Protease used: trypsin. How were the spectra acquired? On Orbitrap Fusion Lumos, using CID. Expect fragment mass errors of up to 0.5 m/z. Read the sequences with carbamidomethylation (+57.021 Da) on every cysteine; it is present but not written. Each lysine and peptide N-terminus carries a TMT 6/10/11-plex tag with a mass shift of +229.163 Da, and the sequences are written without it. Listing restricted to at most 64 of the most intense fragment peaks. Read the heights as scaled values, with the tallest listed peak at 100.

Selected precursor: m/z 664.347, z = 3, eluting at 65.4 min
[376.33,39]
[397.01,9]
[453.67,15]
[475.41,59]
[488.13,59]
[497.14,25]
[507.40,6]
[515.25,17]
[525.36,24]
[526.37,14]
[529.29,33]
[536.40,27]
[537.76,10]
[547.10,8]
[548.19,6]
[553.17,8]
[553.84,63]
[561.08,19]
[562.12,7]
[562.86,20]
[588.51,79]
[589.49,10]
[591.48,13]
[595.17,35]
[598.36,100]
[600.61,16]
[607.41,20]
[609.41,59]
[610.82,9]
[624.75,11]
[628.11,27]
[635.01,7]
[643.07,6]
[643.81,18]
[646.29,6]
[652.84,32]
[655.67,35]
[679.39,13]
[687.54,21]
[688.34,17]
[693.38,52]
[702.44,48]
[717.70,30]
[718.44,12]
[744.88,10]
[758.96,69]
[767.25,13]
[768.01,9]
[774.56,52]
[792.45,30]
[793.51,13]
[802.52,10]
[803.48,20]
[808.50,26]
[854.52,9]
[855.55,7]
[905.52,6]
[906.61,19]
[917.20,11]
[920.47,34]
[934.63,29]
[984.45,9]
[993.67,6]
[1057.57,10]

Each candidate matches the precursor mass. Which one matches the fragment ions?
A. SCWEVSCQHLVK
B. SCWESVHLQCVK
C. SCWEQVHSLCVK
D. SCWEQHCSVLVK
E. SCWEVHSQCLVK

Candidate D.

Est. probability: 0.99
Peak assignments:
mz,ion
376.33,y1
475.41,y2
529.29,b6++
536.40,y7++
588.51,y3
589.49,y3 iso1
600.61,y8++
609.41,b7++
643.81,b8-H2O++
646.29,b3-NH3
652.84,b8++
687.54,y4
693.38,b9-H2O++
702.44,b9++
758.96,b10++
774.56,y5
792.45,b4
793.51,b4 iso1
808.50,b11++
920.47,b5
934.63,y6
1057.57,b6